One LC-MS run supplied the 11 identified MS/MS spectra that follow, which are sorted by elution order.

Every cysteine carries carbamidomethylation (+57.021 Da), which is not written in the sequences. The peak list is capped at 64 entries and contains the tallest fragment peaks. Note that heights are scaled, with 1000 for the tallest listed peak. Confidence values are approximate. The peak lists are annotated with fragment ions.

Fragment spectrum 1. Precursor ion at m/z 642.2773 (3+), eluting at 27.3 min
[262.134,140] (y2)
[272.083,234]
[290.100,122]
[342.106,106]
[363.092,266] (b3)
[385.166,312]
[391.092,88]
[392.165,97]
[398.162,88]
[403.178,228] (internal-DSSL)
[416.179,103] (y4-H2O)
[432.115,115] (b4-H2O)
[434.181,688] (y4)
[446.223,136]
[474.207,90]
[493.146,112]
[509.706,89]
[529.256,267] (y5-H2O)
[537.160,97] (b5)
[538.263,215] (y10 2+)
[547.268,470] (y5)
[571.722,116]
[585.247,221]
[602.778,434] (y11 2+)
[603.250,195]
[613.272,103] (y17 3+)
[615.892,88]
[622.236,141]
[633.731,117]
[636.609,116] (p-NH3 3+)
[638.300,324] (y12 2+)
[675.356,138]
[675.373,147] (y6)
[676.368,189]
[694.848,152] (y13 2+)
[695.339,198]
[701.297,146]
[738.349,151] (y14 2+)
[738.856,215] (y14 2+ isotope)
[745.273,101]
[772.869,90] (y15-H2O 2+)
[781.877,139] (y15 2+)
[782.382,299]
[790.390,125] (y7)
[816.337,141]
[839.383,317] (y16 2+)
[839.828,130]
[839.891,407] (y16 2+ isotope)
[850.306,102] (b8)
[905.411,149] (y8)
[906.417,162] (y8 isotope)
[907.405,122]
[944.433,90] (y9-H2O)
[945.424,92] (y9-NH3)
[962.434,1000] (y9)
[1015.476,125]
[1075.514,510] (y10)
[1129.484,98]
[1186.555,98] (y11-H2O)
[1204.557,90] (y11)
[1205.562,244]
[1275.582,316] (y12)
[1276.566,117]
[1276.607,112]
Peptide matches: {"SCDSSLAELGDDKLGDDK": 0.99}

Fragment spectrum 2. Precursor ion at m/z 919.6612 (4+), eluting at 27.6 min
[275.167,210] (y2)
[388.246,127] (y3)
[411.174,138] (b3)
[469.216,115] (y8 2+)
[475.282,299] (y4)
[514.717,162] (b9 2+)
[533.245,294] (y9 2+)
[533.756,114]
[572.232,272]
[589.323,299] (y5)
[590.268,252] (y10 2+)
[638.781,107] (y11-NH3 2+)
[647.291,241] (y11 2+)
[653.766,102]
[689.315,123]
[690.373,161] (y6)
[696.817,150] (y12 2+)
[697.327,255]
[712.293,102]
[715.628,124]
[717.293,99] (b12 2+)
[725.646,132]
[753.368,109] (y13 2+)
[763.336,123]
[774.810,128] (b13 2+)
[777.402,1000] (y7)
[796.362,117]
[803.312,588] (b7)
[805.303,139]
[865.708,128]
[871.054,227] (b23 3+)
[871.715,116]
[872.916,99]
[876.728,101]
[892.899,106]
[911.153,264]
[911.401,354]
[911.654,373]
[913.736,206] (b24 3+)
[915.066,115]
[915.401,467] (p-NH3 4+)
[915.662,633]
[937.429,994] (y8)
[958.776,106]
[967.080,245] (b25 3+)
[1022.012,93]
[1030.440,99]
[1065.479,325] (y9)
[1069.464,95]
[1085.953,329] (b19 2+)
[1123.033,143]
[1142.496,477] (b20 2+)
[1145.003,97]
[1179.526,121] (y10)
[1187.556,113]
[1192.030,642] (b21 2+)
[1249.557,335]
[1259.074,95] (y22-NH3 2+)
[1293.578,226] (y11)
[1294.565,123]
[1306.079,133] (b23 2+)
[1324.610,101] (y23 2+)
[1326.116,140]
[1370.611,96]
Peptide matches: {"CIHSSAM(ox)PQNYQDSLGHEVIVNNQCSTNSLQK": 0.99}

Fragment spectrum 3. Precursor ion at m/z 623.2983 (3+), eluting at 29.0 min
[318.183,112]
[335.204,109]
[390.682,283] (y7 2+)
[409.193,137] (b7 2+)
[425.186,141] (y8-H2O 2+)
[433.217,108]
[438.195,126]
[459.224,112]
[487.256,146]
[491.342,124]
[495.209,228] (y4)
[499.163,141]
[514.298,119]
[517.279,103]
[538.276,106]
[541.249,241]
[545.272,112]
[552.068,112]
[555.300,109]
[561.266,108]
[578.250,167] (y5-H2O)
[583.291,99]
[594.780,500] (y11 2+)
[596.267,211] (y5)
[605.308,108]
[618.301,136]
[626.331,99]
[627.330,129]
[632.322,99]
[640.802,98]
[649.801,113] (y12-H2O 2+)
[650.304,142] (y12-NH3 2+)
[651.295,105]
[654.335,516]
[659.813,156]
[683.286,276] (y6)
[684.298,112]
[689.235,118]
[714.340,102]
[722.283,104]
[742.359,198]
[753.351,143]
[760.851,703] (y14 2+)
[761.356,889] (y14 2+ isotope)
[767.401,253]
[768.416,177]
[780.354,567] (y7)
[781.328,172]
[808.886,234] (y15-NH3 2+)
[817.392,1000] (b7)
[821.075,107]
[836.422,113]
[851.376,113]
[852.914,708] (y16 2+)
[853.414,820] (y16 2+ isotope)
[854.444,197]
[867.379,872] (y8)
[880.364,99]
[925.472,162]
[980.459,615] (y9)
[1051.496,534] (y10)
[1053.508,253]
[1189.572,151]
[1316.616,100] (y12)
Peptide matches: {"YALGFQHALSPSTSTCK": 0.99}

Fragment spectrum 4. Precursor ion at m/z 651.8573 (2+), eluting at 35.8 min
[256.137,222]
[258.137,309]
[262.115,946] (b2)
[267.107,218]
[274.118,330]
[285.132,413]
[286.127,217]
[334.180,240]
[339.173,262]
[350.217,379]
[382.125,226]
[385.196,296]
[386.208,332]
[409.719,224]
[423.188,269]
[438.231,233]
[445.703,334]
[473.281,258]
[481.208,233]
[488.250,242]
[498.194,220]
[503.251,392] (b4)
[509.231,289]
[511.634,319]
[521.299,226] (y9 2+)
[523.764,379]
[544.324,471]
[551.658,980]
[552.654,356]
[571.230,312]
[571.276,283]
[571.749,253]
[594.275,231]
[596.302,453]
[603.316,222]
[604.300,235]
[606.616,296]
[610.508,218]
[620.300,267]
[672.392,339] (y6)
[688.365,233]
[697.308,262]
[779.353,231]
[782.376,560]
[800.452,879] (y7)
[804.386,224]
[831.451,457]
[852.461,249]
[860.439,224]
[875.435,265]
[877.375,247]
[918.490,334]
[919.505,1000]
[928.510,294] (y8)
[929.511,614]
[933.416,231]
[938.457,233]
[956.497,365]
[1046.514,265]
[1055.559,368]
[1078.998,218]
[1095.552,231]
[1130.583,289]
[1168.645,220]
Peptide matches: {"FNLQQQLQGVK": 0.90}

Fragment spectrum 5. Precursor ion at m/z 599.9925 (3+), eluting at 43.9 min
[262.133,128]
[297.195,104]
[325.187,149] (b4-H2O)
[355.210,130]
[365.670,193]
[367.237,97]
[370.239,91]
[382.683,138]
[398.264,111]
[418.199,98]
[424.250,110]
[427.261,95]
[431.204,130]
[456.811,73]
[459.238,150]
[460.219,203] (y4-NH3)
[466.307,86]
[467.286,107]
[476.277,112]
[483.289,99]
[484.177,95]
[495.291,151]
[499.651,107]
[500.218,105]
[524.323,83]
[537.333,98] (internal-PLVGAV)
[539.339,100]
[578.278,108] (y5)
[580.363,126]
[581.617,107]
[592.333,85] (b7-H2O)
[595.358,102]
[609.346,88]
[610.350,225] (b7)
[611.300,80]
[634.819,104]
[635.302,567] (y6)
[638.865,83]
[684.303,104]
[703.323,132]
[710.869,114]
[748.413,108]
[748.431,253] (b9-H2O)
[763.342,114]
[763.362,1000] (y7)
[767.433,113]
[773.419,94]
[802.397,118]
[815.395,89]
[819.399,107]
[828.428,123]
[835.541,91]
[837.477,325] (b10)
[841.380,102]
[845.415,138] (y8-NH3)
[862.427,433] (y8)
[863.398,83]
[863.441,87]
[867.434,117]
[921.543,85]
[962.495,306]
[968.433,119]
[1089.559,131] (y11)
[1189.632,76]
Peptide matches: {"TAAVGPLVGAVVQGTNSTR": 0.90}

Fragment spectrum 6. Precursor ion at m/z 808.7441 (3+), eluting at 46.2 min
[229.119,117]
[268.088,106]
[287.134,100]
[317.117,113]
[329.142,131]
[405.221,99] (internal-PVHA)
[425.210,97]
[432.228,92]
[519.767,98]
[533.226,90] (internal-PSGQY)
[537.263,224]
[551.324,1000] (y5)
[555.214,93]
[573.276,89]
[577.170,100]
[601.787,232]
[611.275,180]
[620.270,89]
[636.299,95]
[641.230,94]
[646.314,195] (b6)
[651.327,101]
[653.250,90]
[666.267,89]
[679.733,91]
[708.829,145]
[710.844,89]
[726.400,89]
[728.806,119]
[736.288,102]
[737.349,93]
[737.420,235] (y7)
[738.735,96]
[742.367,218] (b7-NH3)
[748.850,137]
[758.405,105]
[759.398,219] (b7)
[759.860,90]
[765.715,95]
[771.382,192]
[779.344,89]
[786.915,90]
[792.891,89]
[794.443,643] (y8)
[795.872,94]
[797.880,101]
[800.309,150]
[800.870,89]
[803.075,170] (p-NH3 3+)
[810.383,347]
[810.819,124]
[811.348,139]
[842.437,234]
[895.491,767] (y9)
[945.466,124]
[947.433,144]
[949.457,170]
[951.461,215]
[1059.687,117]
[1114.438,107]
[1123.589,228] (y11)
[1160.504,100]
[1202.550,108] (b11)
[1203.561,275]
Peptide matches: {"LPSGQYLQGEEVDLTGSVPVHAK": 0.90}

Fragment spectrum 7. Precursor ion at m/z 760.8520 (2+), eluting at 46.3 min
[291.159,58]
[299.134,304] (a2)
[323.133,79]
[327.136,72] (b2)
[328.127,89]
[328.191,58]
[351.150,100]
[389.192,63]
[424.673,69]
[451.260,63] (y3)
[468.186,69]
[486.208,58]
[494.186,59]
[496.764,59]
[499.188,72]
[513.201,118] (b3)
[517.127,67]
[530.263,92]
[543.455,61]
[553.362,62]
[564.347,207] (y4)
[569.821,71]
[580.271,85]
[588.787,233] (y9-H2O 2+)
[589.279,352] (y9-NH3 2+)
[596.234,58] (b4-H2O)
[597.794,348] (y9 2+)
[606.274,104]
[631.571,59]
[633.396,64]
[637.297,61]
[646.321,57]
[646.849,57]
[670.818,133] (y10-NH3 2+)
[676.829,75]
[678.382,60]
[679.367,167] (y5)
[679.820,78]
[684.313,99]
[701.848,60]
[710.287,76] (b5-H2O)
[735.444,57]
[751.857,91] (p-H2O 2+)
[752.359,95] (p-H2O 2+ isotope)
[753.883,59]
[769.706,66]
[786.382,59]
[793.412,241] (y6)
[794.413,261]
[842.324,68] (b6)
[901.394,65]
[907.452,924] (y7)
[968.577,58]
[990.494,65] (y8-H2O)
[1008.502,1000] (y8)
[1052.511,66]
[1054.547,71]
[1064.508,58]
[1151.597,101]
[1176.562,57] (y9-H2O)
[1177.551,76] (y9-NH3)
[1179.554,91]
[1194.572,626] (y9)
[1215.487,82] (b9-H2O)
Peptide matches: {"YYWTNNDLYIR": 0.99}

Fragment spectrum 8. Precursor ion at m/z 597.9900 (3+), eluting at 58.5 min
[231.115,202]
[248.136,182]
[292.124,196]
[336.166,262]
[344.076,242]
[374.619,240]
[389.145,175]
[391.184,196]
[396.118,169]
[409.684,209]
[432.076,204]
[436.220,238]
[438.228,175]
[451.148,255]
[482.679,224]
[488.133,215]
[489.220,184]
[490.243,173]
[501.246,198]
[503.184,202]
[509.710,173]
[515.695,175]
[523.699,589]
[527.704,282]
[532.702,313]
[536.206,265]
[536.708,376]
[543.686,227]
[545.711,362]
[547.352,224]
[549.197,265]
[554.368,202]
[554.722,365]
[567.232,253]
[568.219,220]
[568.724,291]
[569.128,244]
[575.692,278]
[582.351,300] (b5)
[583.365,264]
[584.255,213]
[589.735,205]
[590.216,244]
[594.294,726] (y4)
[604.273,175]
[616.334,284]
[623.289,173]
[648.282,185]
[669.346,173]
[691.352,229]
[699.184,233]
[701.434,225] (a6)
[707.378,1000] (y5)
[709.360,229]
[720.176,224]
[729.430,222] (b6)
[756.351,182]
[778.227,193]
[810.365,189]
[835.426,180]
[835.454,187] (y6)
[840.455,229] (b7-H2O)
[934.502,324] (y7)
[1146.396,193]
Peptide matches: {"ILVQQFEVQLQQYR": 0.90}

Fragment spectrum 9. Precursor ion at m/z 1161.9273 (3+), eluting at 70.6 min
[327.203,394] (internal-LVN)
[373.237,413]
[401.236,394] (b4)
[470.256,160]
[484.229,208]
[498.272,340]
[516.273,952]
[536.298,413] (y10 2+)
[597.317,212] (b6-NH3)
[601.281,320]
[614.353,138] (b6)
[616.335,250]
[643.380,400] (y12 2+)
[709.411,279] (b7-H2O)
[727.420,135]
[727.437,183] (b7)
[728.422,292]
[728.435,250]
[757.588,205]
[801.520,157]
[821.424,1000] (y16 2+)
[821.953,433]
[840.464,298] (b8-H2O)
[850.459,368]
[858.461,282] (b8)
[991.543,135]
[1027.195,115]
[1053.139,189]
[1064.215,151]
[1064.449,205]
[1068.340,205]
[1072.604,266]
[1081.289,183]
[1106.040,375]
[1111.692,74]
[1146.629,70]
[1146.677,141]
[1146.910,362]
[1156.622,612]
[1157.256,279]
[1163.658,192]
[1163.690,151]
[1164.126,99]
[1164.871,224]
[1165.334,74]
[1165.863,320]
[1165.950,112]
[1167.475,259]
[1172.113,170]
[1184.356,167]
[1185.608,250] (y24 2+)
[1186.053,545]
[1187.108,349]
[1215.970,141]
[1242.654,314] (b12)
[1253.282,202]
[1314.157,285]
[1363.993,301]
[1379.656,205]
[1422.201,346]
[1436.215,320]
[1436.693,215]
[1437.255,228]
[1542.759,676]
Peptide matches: {"STLVNVIMQQGADLDSAVPDGSTIPKPTTSAIEK": 0.90}

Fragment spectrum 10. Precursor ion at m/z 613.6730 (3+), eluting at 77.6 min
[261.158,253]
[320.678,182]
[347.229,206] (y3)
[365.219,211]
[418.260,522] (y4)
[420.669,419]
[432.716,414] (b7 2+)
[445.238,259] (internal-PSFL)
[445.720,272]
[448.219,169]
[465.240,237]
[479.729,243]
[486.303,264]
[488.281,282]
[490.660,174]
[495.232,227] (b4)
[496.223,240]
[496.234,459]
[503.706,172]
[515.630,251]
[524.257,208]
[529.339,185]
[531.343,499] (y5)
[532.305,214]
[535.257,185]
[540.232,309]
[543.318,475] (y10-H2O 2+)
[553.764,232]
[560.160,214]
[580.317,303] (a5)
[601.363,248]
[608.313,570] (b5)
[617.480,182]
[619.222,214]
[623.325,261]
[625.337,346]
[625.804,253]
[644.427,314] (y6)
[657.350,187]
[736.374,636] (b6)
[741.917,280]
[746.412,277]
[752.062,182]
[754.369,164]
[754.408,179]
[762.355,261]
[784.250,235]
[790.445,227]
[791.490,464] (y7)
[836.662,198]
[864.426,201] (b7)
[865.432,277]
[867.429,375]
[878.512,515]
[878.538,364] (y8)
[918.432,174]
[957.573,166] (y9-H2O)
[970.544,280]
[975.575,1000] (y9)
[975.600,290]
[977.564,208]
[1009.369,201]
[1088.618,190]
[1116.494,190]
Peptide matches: {"(ac)-AFPHLQQPSFLLASLK": 0.99}

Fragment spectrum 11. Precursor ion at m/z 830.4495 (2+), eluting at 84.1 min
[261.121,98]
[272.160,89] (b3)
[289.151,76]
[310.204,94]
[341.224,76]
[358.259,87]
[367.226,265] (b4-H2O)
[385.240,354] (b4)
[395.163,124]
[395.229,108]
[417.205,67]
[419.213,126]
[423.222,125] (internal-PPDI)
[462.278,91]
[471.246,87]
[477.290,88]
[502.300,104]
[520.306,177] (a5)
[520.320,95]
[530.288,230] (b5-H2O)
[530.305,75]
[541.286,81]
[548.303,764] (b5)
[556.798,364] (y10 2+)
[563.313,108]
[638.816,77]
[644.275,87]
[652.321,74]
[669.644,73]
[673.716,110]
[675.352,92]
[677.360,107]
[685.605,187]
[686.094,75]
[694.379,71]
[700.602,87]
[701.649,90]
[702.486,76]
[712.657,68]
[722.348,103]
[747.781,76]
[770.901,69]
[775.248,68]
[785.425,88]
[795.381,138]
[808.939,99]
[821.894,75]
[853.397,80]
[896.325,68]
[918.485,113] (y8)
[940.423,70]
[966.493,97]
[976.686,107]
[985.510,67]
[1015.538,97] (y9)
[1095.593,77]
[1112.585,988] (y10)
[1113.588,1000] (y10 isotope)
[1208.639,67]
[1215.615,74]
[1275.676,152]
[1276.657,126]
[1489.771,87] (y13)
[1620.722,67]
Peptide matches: {"GLTLYPPDILDAMLK": 0.99}

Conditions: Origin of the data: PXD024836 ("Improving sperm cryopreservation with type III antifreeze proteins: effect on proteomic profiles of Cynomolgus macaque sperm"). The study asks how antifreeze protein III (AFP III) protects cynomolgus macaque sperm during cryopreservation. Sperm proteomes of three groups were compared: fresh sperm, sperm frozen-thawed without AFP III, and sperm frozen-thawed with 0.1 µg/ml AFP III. Sample details: organism: Macaca fascicularis; material: sperm. Protein cleavage by trypsin. The experiment used timsTOF Pro as its mass spectrometer.